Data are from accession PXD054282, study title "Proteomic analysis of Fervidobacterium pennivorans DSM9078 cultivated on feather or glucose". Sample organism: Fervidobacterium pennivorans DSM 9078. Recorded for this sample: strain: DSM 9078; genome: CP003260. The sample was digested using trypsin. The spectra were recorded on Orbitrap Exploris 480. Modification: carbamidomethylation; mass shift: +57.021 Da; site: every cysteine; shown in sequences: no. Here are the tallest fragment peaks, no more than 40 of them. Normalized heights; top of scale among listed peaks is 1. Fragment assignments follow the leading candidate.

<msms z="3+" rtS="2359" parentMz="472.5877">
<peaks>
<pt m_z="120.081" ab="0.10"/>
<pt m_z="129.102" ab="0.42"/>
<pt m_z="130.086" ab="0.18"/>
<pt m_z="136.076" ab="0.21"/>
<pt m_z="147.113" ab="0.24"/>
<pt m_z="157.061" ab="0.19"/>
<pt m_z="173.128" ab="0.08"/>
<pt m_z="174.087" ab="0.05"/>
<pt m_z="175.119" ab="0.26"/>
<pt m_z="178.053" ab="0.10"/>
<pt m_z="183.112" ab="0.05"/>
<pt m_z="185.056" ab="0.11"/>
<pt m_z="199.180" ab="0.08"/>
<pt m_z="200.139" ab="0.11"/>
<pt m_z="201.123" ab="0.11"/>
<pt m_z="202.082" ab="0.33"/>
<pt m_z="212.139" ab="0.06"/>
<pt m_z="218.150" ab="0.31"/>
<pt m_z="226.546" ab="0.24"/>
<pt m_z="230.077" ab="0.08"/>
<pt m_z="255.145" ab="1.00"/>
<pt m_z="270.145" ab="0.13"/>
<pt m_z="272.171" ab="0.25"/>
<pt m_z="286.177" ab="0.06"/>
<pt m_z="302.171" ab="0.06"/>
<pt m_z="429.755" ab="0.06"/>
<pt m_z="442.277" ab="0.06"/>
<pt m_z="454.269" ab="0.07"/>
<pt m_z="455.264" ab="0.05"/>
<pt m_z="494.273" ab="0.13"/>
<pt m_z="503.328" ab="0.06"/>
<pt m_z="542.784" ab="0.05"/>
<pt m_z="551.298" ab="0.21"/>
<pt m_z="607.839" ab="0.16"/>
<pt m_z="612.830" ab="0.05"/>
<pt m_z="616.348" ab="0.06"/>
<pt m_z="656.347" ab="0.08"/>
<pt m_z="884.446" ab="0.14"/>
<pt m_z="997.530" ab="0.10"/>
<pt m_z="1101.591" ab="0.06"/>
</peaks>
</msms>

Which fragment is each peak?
[(147.113, "y1 +K"), (218.150, "y2 +A"), (429.755, "y7²⁺"), (494.273, "y8²⁺ +E"), (1101.591, "y9 +N"), (551.298, "y9²⁺"), (607.839, "y10²⁺ +I"), (202.082, "b2 +SN"), (129.102, "y1-H2O"), (130.086, "y1-NH3"), (200.139, "y2-H2O"), (201.123, "y2-NH3"), (542.784, "y9-NH3²⁺"), (656.347, "y11-NH3²⁺"), (185.056, "b2-NH3"), (174.087, "a2")]

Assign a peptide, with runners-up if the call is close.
{"SNINELREIEAK": "99%"}